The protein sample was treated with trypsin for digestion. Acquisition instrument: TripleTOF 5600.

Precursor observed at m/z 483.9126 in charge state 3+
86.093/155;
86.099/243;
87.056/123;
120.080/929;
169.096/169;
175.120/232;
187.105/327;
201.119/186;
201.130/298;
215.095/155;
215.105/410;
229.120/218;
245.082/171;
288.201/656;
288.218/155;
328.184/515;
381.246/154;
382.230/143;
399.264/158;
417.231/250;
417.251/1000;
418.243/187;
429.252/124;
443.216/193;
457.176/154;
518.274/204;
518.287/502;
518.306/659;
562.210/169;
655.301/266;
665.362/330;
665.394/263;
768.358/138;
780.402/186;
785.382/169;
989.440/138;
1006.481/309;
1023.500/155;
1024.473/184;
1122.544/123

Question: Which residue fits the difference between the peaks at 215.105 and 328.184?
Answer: The step is 113.079; leucine or isoleucine (L/I) has residue mass 113.084 and matches it.

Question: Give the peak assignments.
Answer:
mz,ion
175.120,y1
288.201,y2
417.251,y3
518.287,y4
665.362,y5
1122.544,y9
215.105,b2
328.184,b3
785.382,b7
187.105,a2
229.120,internal-DL
443.216,internal-DLVD
86.099,immonium L/I
87.056,immonium N
120.080,immonium F

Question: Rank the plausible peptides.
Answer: VDLVDENFTELR (very strong, 99%)

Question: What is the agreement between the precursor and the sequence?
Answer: The calculated m/z is 483.9122, so the error is +0.9 ppm.

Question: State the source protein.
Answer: Ubiquitin-conjugating enzyme E2 K (UBE2K, P61086), residues 29 to 40.

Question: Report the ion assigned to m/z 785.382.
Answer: m/z 785.382 represents b7, namely the first 7 residues (VDLVDEN), charge 1+.

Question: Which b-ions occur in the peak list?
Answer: b2, b3 and b7.